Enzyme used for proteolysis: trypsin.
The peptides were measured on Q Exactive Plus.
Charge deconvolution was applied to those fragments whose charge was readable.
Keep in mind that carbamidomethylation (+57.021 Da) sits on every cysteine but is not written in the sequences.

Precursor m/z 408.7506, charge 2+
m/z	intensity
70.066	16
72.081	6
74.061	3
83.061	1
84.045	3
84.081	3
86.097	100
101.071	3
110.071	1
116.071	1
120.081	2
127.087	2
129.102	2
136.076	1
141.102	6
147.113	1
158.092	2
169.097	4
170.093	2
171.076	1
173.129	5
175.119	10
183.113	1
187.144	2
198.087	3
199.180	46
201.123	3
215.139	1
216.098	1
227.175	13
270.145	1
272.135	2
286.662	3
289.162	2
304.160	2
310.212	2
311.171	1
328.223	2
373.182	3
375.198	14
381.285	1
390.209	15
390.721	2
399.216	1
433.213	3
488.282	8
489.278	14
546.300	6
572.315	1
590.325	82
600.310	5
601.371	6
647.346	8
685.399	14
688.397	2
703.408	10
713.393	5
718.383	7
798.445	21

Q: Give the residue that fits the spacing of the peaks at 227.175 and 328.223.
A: They sit 101.048 apart, and that matches threonine (T) (residue mass 101.048).

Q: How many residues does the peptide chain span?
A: 7 amino acid residues.

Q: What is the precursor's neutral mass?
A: 815.487 Da, i.e. (m/z − 1.00728) × 2.

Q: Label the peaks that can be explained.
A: 175.12: y(1) +R, 289.16: y(2) +N, 390.21: y(3) +T, 489.28: y(4) +V, 590.33: y(5) +T, 703.41: y(6) +L, 227.18: b(2) +LL, 328.22: b(3) +T, 158.09: y(1)-17, 272.14: y(2)-17, 373.18: y(3)-17, 572.32: y(5)-18, 286.66: y(5)-18^2, 685.40: y(6)-18, 310.21: b(3)-18, 199.18: a(2), 173.13: int. TV-28, 183.11: int. TV-18, 187.14: int. LT-28, 198.09: int. TN-18, 201.12: int. TV, 215.14: int. LT, 216.10: int. TN, 72.08: V immonium, 74.06: T immonium, 86.10: L/I immonium

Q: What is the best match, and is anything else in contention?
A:
1. LLTVTNR (prob. 0.99)

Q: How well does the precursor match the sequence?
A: Error in ppm: +0.2 (calculated m/z 408.7505).